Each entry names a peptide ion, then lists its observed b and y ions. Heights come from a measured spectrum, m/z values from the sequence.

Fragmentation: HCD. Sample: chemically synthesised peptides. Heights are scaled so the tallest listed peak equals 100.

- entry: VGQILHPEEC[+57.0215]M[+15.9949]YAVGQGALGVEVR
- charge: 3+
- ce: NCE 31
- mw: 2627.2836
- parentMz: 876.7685
#Mass;RelativeIntensity;assignment
157.097;18;b2+
175.119;57;y1+
274.187;35;y2+
285.156;22;b3+
372.224;10;y7++
403.230;12;y3+
493.275;9;y10++
502.298;13;y4+
542.809;6;y11++
559.320;56;y5+
578.328;3;y12++
648.383;24;b6+
655.797;4;b11++
659.859;3;y13++
672.404;21;y6+
743.441;2;y7+
745.436;13;b7+
800.462;81;y8+
813.392;3;y15++
874.478;1;b8+
877.914;4;y16++
928.521;3;y9+
943.432;7;b17++
978.951;6;b18++
985.543;100;y10+
1003.521;9;b9+
1064.004;2;b20++
1084.611;19;y11+
1113.538;12;b21++
1155.648;20;y12+
1163.551;4;b10+
1178.059;1;b22++
1227.593;4;b23++
1310.587;3;b11+
1625.777;1;y15+

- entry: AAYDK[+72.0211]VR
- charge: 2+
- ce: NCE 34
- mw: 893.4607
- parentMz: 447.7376
#Mass;RelativeIntensity;assignment
143.081;27;b2+
175.119;70;y1+
274.187;12;y2+
376.701;4;y5++
474.303;55;y3+
589.330;100;y4+
752.394;100;y5+
823.431;18;y6+

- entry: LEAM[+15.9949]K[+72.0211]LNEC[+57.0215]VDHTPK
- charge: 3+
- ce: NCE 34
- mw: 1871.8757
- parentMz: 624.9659
#Mass;RelativeIntensity;assignment
147.113;48;y1+
241.640;7;y4++
243.134;100;b2+
244.166;98;y2+
314.171;26;b3+
345.213;35;y3+
461.206;16;b4+
482.272;35;y4+
597.299;44;y5+
661.323;38;b5+
696.367;31;y6+
774.407;13;b6+

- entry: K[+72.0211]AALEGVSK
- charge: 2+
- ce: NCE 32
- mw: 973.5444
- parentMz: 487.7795
#Mass;RelativeIntensity;assignment
147.113;99;y1+
234.145;28;y2+
260.142;12;y5++
272.160;63;b2+
293.166;7;b5++
333.213;13;y3+
343.198;60;b3+
390.235;36;y4+
519.277;10;y5+
632.361;34;y6+
642.346;2;b6+
703.398;97;y7+
774.436;100;y8+

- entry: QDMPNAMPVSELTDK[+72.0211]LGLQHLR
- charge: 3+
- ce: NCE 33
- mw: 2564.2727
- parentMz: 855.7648
#Mass;RelativeIntensity;assignment
175.119;51;y1+
244.093;100;b2+
288.203;23;y2+
362.217;7;y6++
375.133;37;b3+
425.262;26;y3+
553.320;31;y4+
657.266;7;b6+
666.405;12;y5+
683.396;6;y11++
723.426;89;y6+
791.433;11;y13++
836.510;54;y7+
889.494;60;y15++
955.014;8;y16++
990.533;9;y17++
1036.626;39;y8+
1047.554;8;y18++
1096.081;20;y19++
1151.653;31;y9+
1161.601;8;y20++
1252.701;48;y10+
1365.785;19;y11+
1581.859;28;y13+
1777.981;43;y15+

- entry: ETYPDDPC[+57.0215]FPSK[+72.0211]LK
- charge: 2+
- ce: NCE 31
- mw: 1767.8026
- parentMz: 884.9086
#Mass;RelativeIntensity;assignment
147.113;31;y1+
231.098;30;b2+
260.197;18;y2+
394.161;4;b3+
460.313;11;y3+
524.778;1;y8++
547.345;2;y4+
582.292;3;y9++
644.398;100;y5+
721.268;12;b6+
769.863;3;y12++
791.466;35;y6+

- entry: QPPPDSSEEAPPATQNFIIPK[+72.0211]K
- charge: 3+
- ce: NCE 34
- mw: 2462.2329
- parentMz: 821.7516
#Mass;RelativeIntensity;assignment
147.113;22;y1+
226.119;4;b2+
347.229;18;y2+
444.282;100;y3+
557.366;11;y4+
713.409;22;y12++
931.561;8;y7+
967.400;7;b9+
1038.438;30;b10+
1328.757;10;y11+

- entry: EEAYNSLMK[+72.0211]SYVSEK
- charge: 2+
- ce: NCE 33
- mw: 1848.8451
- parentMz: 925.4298
#Mass;RelativeIntensity;assignment
147.113;31;y1+
259.092;78;b2+
276.155;15;y2+
330.130;65;b3+
363.187;100;y3+
462.256;42;y4+
493.193;6;b4+
607.236;3;b5+
625.319;49;y5+
694.268;6;b6+
712.351;99;y6+
912.467;76;y7+
1043.508;96;y8+
1156.592;49;y9+
1243.624;68;y10+
1357.667;63;y11+
1520.730;17;y12+
1591.767;10;y13+

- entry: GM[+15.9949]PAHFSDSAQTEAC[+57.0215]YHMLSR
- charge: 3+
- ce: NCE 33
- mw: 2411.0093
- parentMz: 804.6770
#Mass;RelativeIntensity;assignment
175.119;49;y1+
205.064;55;b2+
262.151;45;y2+
302.117;5;b3+
322.171;33;y5++
373.154;15;b4+
375.235;50;y3+
403.703;15;y6++
473.690;4;b9++
506.276;88;y4+
509.208;9;b10++
510.213;22;b5+
573.238;8;b11++
623.761;11;b12++
643.334;100;y5+
657.281;12;b6+
688.283;5;b13++
806.398;80;y6+
859.340;13;b8+
946.372;16;b9+
1017.409;38;b10+
1145.468;22;b11+
1178.001;10;y20++
1375.558;6;b13+

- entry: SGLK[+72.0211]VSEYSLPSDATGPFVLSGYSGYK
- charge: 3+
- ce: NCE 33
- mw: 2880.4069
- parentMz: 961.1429
#Mass;RelativeIntensity;assignment
147.113;100;y1+
258.145;26;b3+
310.176;72;y2+
454.230;25;y4+
458.261;20;b4+
674.314;20;y6+
761.346;31;y7+
874.430;58;y8+
973.499;27;y9+
1217.620;27;y11+
1274.642;42;y12+
1375.689;18;y13+

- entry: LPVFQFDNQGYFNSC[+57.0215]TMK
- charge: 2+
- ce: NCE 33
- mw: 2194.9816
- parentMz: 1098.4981
#Mass;RelativeIntensity;assignment
147.113;26;y1+
211.144;100;b2+
278.153;23;y2+
310.213;48;b3+
379.201;28;y3+
457.281;18;b4+
539.232;35;y4+
585.340;20;b5+
626.264;60;y5+
740.307;38;y6+
887.375;47;y7+
1050.438;26;y8+
1107.460;73;y9+
1235.518;14;y10+
1349.561;17;y11+
1464.588;20;y12+
1611.657;29;y13+

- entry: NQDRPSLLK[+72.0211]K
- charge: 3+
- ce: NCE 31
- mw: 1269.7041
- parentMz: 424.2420
#Mass;RelativeIntensity;assignment
147.113;32;y1+
230.660;16;y3++
243.109;11;b2+
287.202;5;y4++
347.229;82;y2+
358.136;1;b3+
379.245;1;y6++
406.206;18;b7++
457.295;39;y7++
460.313;98;y3+
514.237;3;b4+
514.809;100;y8++
573.397;16;y4+
578.838;26;y9++
660.429;12;y5+
757.482;9;y6+
811.406;1;b7+